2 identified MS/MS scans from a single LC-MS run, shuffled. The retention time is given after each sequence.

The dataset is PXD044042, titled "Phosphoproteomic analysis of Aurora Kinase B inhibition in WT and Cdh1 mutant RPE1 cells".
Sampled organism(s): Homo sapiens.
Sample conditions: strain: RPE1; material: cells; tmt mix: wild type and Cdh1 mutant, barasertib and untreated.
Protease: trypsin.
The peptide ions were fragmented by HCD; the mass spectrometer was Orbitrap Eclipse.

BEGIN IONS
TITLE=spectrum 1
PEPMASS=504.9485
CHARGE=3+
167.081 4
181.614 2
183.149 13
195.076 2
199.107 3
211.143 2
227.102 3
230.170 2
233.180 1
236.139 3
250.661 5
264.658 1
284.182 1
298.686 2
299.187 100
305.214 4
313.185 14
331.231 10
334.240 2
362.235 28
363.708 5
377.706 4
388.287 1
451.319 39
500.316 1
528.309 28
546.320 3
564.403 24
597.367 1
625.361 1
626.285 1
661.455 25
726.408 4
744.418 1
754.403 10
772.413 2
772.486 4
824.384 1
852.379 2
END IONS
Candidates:
#1 [TMTpro]-GPS[Phospho]PEPLK[TMTpro]: 99%
Fragment matches: [(183.149, "internal PL-CO"), (199.107, "internal PE-CO"), (211.143, "internal PL"), (227.102, "internal PE"), (305.214, "tag ion"), (331.231, "y3++"), (334.240, "a1"), (362.235, "b1"), (451.319, "y1"), (528.309, "b3-H3PO4"), (564.403, "y2"), (625.361, "b4-H3PO4"), (626.285, "b3"), (661.455, "y3"), (754.403, "b5-H3PO4"), (772.486, "y4-H2O"), (824.384, "a5"), (852.379, "b5")]
Recorded at 30.0 min

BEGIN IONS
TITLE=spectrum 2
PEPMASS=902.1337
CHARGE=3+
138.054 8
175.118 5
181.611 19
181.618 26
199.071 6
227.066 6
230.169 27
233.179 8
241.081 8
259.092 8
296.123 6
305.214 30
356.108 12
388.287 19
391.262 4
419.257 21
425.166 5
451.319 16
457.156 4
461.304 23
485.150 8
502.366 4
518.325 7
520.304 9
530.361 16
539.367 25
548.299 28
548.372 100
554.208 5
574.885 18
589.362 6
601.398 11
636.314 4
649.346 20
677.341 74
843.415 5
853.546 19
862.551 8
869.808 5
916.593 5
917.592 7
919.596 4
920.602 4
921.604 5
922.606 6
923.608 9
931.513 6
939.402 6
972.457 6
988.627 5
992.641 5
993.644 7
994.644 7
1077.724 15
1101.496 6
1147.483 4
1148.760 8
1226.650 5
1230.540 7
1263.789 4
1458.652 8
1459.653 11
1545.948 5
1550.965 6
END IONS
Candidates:
#1 [TMTpro]-NEEPS[Phospho]EEEIDAPK[TMTpro]PK[TMTpro]: 99%
Fragment matches: [(241.081, "internal EE-H2O"), (259.092, "internal EE"), (305.214, "tag ion"), (391.262, "a1"), (419.257, "b1"), (451.319, "y1"), (520.304, "a2"), (530.361, "y2-H2O"), (539.367, "y4++"), (548.299, "b2"), (548.372, "y2"), (574.885, "y5++"), (601.398, "internal APK[TMTpro]"), (649.346, "a3"), (677.341, "b3"), (843.415, "b5-H3PO4"), (972.457, "b6-H3PO4"), (1077.724, "y4"), (1101.496, "b7-H3PO4"), (1148.760, "y5"), (1230.540, "b8-H3PO4"), (1263.789, "y6"), (1458.652, "b10-H3PO4"), (1459.653, "b10-H3PO4 M+1")]
Recorded at 35.9 min